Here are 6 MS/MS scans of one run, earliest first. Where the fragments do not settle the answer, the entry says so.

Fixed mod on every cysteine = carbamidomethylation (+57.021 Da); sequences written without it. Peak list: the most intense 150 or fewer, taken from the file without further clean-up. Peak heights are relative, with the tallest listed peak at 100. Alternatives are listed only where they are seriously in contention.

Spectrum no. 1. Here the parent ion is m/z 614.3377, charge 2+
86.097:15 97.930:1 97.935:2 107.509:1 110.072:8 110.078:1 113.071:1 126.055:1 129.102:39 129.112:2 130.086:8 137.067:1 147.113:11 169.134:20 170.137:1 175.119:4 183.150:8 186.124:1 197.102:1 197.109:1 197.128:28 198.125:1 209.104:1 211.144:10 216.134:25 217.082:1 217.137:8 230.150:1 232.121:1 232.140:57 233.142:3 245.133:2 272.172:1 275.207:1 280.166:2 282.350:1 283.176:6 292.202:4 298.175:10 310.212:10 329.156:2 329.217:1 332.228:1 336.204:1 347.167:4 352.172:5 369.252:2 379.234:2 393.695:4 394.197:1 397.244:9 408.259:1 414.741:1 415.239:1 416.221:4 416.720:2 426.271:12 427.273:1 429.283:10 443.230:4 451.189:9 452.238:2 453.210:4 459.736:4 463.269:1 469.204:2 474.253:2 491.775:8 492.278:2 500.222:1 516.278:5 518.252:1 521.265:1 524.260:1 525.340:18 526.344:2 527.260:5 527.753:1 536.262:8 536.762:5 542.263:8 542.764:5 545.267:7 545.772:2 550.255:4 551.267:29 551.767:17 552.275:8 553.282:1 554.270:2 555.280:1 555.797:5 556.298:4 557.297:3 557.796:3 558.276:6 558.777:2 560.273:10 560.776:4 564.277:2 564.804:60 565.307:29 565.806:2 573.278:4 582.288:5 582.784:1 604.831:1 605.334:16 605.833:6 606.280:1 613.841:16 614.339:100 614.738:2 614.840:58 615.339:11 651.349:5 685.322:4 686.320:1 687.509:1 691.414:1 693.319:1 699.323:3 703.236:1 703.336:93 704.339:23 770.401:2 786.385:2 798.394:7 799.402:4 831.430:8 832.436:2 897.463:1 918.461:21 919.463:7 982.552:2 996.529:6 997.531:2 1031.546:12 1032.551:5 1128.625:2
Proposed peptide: IMGPHYVPGKK selected as M+1
Match confidence: 90%
Elemental formula: C57H91N15O13S
Source protein: Tr-type G domain-containing protein (NEMVEDRAFT_v1g162182, A7RSB9)
Measured neutral mass: 1226.661 Da (M+1 peak)
Stretches of unproven order: I1-M2
Peak annotations: 86.10 immonium L/I, 110.07 immonium H, 129.10 y1-H2O, 130.09 y1-NH3, 147.11 y1, 245.13 b2, 275.21 y2, 332.23 y3, 414.74 y7++, 415.24 y7++ 13C, 429.28 y4, 463.27 y8++, 491.78 y9++, 492.28 y9++ 13C, 518.25 b5-H2O, 536.26 b5, 604.83 precursor-H2O++, 605.33 precursor-NH3++, 605.83 precursor-NH3++ 13C, 613.84 precursor++, 614.34 precursor++ 13C, 614.84 precursor++ 13C2, 615.34 precursor++ 13C3, 691.41 y6, 699.32 b6, 770.40 a7, 798.39 b7, 799.40 b7 13C, 982.55 y9

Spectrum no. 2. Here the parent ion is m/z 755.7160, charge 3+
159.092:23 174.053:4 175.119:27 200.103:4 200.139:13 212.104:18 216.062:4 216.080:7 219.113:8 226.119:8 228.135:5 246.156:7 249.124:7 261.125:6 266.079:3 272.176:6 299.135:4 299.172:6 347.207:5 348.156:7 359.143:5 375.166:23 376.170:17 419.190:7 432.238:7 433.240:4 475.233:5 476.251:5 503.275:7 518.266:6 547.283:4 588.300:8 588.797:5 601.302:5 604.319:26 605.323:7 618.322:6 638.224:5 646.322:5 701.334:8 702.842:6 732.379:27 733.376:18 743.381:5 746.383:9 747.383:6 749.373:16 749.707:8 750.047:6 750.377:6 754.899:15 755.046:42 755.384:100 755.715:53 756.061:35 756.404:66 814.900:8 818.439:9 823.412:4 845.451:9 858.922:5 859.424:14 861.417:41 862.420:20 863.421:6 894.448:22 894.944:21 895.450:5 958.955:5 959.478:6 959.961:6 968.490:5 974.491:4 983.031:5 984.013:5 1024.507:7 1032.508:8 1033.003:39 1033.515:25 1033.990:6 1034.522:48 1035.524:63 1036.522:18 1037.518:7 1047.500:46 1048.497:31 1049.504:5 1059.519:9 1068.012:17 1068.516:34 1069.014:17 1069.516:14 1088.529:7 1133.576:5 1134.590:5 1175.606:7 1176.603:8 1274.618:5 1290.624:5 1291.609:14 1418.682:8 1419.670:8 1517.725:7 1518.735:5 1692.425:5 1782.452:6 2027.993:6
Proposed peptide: KAFEAAQVQDKWEQTAWAR selected as M+2
Match confidence: 99%
Elemental formula: C102H151N29O30
Source protein: Large ribosomal subunit protein eL14 (NEMVEDRAFT_v1g244001, A7SAM6)
Measured neutral mass: 2264.126 Da (M+2 peak)
Stretches of unproven order: none
Peak annotations: 159.09 immonium W, 175.12 y1, 200.10 int. AQ, 200.14 b2, 219.11 int. AF, 228.14 int. QV, 246.16 y2, 299.17 int. AQV, 347.21 b3, 348.16 int. AFE, 419.19 int. AFEA, 432.24 y3, 433.24 y3 13C, 476.25 b4, 503.28 y4, 547.28 b5, 588.30 y9++, 588.80 y9++ 13C, 601.30 b6-NH3, 604.32 y5, 605.32 y5 13C, 618.32 b6, 701.33 y11-NH3++, 732.38 y6, 733.38 y6 13C, 746.38 b7, 747.38 b7 13C, 749.37 precursor-NH3+++, 749.71 precursor-NH3+++ 13C, 750.05 precursor-NH3+++ 13C2, 750.38 precursor-NH3+++ 13C3, 755.05 precursor+++, 755.38 precursor+++ 13C, 755.72 precursor+++ 13C2, 814.90 y13-NH3++, 823.41 y13++, 845.45 b8, 858.92 y14++, 859.42 y14++ 13C, 861.42 y7, 862.42 y7 13C, 863.42 y7 13C2, 894.45 y15++, 894.94 y15++ 13C, 895.45 y15++ 13C2, 958.96 y16++, 1032.51 y17++, 1033.00 y17++ 13C, 1047.50 y8, 1048.50 y8 13C, 1049.50 y8 13C2, 1059.52 y18-NH3++, 1068.01 y18++, 1068.52 y18++ 13C, 1069.01 y18++ 13C2, 1069.52 y18++ 13C3, 1088.53 b10, 1175.61 y9, 1176.60 y9 13C, 1290.62 y10, 1418.68 y11, 1517.73 y12, 1518.74 y12 13C

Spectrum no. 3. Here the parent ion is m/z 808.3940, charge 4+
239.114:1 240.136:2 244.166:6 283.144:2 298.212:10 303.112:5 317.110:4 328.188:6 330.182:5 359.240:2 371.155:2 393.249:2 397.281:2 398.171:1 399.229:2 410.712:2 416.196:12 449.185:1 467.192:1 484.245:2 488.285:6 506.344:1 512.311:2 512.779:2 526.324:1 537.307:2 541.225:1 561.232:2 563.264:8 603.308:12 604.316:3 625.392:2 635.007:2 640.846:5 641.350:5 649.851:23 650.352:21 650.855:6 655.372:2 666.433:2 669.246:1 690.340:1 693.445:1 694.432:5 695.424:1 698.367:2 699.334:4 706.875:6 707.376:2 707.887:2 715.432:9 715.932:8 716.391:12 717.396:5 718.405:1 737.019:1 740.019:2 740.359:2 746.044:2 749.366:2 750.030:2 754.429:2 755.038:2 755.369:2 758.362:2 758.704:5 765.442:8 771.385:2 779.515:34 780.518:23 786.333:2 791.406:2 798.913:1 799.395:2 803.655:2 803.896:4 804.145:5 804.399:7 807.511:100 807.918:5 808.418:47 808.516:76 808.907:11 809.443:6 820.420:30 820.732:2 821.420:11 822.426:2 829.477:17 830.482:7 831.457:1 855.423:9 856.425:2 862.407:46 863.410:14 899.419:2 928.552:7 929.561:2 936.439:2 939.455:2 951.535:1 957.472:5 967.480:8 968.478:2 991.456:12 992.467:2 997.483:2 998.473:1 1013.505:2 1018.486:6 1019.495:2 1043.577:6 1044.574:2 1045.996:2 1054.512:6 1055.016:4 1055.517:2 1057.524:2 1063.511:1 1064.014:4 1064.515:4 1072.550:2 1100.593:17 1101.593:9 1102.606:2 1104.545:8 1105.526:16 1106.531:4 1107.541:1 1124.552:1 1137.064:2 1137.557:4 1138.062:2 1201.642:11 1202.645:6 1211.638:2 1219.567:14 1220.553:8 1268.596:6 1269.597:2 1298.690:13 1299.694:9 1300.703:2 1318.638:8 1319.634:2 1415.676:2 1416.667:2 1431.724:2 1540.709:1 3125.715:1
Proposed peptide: EGEKDVLWPCDPDRTIITHFPADNYIK selected as M+1
Match confidence: 25%
Close rivals: EGEKDVLWPCDPDR[+0.9840]TIITHFPADNYIK [10%]
The 1 Da shift has two readings: isotope or deamidation.
Measured neutral mass: 3229.547 Da (M+1 peak)
Peak annotations for the leading candidate: 410.71 y7++, 484.25 y8++, 537.31 y4, 541.23 b5-H2O, 603.31 y10++, 716.39 y12++, 755.04 b19+++, 755.37 b19+++ 13C, 758.36 y19+++, 771.39 b7, 803.66 precursor-H2O++++, 803.90 precursor-NH3++++, 804.15 precursor-NH3++++ 13C, 804.40 precursor-NH3++++ 13C2, 820.42 y7, 821.42 y7 13C, 822.43 y7 13C2, 936.44 b24+++, 939.46 b8-H2O, 957.47 b8, 967.48 y8, 968.48 y8 13C, 1054.51 b9, 1055.52 b9 13C, 1063.51 b18++, 1064.01 b18++ 13C, 1064.52 b18++ 13C2, 1104.55 y9, 1137.06 y19++, 1137.56 y19++ 13C, 1138.06 y19++ 13C2

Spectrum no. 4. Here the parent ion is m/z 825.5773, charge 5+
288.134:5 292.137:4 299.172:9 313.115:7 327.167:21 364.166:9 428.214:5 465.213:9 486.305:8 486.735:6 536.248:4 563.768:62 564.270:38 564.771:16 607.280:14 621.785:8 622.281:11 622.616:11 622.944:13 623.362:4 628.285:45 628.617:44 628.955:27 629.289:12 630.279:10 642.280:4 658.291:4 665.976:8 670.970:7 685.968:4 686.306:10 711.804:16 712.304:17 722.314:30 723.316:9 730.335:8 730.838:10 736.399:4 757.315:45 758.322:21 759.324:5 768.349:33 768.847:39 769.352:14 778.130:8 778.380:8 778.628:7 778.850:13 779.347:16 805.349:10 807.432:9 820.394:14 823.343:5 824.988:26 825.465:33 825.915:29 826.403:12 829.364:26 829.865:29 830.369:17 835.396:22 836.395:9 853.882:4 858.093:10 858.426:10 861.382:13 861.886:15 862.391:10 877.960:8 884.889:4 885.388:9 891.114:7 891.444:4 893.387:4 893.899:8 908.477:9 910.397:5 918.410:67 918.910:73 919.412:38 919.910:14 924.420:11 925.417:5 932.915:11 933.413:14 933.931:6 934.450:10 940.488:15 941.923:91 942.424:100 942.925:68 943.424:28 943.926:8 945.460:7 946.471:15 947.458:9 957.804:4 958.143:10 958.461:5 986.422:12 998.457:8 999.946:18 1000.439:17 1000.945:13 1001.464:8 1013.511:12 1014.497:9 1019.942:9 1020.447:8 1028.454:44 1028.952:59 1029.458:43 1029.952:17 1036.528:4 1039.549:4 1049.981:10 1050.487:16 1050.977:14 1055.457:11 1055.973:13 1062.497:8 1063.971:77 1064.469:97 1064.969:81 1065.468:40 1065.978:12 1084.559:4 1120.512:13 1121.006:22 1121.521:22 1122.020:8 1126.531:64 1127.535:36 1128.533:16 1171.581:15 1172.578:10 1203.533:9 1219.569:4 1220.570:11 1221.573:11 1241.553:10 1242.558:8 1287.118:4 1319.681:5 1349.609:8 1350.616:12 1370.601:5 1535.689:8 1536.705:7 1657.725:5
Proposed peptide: unidentified
Measured neutral mass: 4122.850 Da

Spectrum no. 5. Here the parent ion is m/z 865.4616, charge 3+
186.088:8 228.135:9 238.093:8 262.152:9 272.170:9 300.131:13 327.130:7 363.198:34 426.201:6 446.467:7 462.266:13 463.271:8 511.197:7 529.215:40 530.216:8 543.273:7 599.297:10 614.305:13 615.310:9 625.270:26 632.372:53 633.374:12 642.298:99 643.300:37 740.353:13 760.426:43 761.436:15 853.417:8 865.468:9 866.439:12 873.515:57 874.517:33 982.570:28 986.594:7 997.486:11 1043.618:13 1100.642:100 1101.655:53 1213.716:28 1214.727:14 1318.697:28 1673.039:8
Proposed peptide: [+43.0058]-HGFSGIPITENGQLGGILQGIVTSR
Match confidence: 90%
Elemental formula: C113H184N34O36
Source protein: Inosine-5'-monophosphate dehydrogenase (NEMVEDRAFT_v1g177384, A7RG06)
Measured neutral mass: 2593.363 Da
Stretches of unproven order: H1-G2, F3-G5, P7-Q13, G20-I21, S24-R25
Peak annotations: 186.09 int. GQ, 228.14 int. LGG, 238.09 b2, 262.15 y2, 300.13 int. NGQ, 363.20 y3, 462.27 y4, 463.27 y4 13C, 529.22 b5, 530.22 b5 13C, 614.31 a6, 615.31 a6 13C, 632.37 y6, 633.37 y6 13C, 642.30 b6, 643.30 b6 13C, 760.43 y7, 761.44 y7 13C, 873.52 y8, 874.52 y8 13C, 986.59 y9, 1043.62 y10, 1100.64 y11, 1213.72 y12, 1214.73 y12 13C

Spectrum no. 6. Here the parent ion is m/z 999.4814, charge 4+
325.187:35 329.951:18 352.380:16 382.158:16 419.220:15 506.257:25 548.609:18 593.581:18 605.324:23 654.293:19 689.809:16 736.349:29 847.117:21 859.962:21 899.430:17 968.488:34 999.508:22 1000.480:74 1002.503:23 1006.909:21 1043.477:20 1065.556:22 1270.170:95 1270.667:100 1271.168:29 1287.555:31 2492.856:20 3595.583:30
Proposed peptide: MHTPNAFFFVDAMSSFGAVPLNLEGAQITYMVSSANK selected as M+2
Match confidence: 60%
Measured neutral mass: 3993.896 Da (M+2 peak)
Peak annotations: 325.19 int. PLN, 419.22 y4, 506.26 y5, 605.32 y6, 654.29 b11++, 689.81 b12++, 736.35 y7, 899.43 y8, 968.49 y18++

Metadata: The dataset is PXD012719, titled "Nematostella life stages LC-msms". Sampled organism(s): Nematostella vectensis. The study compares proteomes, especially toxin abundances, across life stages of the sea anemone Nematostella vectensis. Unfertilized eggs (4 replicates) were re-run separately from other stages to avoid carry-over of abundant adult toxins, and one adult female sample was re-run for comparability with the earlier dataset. The peptides come from proteins digested with trypsin. Data were collected with HCD fragmentation on Q Exactive.